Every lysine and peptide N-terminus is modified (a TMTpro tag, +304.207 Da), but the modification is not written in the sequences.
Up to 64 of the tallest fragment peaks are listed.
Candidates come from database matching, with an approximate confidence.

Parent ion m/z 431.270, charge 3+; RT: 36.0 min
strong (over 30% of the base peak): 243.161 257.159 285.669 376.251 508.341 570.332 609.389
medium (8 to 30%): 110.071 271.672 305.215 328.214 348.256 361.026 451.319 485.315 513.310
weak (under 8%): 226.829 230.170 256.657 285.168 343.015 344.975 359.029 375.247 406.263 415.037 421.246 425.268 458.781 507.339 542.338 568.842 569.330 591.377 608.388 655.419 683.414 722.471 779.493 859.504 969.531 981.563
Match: AHGITGK
Reliability: 0.99
Share of listed intensity explained: 77%; Bonds covered: 6 of 6; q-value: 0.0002; Protein match: Putative methyltransferases (Bd3107, Q6MIP4); Residues: 43-49; Species: Bdellovibrio bacteriovorus; Observed mass: 1290.788 Da
Assigned peaks: y1 at 451.319; y2 at 508.341; y3 at 609.389; y4 at 722.471; y5 at 779.493; y6 2+ at 458.781; b1 at 376.251; b2 at 513.310; b2 2+ at 257.159; b3 at 570.332; b3 2+ at 285.669; b4 at 683.414; b6 2+ at 421.246; y3-H2O at 591.377; a1 at 348.256; a2 at 485.315; a3 at 542.338; a4 at 655.419; parent-H2O 3+ at 425.268; imm H at 110.071; whole tag at 305.215

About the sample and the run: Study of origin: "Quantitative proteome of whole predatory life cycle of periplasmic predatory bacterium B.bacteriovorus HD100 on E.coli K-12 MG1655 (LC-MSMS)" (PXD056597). The sample was sourced from Bdellovibrio bacteriovorus HD100. The sample: strain: HD100 and K-12 MG1655; material: cell pellet; genotype: wild type; medium: Ca/HEPES buffer. Digestion protease: trypsin. Analysis was carried out on Orbitrap Fusion Lumos.